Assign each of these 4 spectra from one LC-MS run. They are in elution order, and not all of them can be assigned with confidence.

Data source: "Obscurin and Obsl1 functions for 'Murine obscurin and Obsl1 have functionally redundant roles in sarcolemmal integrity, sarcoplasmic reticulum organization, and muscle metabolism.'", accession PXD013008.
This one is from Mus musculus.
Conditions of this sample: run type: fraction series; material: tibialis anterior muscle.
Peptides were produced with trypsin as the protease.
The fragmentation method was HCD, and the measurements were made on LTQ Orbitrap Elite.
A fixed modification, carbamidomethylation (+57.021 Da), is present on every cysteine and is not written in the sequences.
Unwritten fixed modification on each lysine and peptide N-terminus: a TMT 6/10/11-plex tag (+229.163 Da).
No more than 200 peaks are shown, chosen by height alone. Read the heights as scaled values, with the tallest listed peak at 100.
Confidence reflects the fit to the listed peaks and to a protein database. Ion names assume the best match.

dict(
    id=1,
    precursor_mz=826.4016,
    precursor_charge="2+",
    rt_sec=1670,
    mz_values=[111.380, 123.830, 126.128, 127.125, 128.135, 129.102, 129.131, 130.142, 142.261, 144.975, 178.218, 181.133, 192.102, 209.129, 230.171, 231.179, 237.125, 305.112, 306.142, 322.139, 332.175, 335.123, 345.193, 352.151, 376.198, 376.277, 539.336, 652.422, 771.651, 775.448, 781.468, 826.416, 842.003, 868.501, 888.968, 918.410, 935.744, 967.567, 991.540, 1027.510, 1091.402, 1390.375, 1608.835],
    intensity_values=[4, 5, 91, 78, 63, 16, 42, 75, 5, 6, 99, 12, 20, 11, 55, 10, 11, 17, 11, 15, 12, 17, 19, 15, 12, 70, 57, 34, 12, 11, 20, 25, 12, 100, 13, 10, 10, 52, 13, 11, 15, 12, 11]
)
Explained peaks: -
Leading candidate: no confident match

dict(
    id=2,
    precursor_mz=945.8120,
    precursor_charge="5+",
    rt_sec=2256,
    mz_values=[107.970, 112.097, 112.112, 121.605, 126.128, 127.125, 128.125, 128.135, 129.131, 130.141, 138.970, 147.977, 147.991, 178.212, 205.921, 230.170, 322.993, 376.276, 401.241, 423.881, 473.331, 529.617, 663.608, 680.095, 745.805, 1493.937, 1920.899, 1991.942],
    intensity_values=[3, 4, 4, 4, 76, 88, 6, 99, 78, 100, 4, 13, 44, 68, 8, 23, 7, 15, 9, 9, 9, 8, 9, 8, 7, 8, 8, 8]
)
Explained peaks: -
Leading candidate: no peptide assigned

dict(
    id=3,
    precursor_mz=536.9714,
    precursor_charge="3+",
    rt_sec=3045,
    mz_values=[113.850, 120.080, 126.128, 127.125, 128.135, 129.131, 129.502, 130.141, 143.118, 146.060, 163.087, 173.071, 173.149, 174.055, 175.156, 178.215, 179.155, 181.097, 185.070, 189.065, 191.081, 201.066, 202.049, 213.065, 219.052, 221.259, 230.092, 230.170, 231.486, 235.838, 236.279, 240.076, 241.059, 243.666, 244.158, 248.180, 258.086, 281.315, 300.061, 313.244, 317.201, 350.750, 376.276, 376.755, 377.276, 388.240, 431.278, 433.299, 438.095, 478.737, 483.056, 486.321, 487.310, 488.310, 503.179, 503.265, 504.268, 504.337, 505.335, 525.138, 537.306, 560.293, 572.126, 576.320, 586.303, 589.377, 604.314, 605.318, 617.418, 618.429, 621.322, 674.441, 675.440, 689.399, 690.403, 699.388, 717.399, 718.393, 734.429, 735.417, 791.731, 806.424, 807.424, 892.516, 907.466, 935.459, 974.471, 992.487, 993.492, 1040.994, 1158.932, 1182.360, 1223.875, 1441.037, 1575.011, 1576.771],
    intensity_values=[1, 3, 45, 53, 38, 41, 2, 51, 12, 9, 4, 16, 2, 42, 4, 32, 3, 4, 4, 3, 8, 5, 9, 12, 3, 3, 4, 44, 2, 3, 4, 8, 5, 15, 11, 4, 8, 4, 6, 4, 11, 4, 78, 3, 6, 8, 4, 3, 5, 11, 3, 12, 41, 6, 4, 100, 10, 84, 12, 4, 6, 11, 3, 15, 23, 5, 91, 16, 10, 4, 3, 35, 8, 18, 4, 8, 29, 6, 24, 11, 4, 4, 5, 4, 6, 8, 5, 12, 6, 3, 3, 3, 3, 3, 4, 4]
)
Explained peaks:
120.080 imm F
126.128 reporter
127.125 reporter
128.135 reporter
129.131 reporter
130.141 reporter
230.170 whole tag
376.276 y_1
377.276 y_1 iso1
433.299 y_2
617.418 y_4
674.441 y_5
675.440 y_5 iso1
806.424 b_5
907.466 a_6
935.459 b_6
974.471 b_7-H2O
992.487 b_7
993.492 b_7 iso1
Leading candidate: FVSENEGALGK
Estimated confidence: doubtful
Runners-up: FVSENEGLAGK, doubtful
The order of two neighbouring residues is in doubt.

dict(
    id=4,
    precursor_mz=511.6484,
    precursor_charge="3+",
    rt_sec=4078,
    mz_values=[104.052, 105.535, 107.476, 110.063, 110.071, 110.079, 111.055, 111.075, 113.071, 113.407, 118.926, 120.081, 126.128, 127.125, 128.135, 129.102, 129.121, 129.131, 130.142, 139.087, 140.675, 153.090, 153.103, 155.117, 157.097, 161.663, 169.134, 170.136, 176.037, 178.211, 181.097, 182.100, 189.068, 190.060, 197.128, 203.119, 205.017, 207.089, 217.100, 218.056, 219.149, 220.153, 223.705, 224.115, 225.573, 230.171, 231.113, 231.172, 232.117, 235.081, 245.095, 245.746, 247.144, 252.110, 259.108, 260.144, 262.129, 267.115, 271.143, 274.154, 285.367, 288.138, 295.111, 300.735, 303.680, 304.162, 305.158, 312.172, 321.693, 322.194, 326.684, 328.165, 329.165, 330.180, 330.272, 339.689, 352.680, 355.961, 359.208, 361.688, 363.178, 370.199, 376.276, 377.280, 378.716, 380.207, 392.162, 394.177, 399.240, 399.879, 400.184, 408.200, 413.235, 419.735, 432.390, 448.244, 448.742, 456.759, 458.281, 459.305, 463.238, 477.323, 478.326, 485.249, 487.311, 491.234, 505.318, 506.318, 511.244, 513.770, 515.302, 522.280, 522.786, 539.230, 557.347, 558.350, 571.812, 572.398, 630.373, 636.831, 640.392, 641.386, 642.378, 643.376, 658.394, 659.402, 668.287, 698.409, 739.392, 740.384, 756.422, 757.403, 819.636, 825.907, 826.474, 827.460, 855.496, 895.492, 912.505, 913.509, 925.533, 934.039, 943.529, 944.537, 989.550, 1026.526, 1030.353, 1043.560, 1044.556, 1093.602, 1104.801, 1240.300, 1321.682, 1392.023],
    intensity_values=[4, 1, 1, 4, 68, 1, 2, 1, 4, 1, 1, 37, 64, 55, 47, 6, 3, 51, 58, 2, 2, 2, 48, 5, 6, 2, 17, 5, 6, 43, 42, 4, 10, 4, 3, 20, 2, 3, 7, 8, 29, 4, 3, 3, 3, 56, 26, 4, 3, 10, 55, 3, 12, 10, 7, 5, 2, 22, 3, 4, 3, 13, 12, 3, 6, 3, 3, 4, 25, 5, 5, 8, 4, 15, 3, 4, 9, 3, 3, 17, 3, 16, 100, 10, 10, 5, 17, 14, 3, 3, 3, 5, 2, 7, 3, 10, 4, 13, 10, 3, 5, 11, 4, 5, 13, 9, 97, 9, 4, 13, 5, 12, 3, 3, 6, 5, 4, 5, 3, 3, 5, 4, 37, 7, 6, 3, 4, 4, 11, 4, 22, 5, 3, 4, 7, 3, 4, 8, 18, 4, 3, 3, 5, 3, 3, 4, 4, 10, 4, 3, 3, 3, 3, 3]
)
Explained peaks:
126.128 reporter
127.125 reporter
128.135 reporter
129.131 reporter
130.142 reporter
230.171 whole tag
231.172 whole tag iso1
376.276 y_1
377.280 y_1 iso1
458.281 b_2
477.323 y_2
478.326 y_2 iso1
557.347 b_3
572.398 y_3-H2O
640.392 b_4-H2O
658.394 b_4
659.402 b_4 iso1
943.529 b_7
944.537 b_7 iso1
Leading candidate: LDVTLGDLTK
Estimated confidence: leaning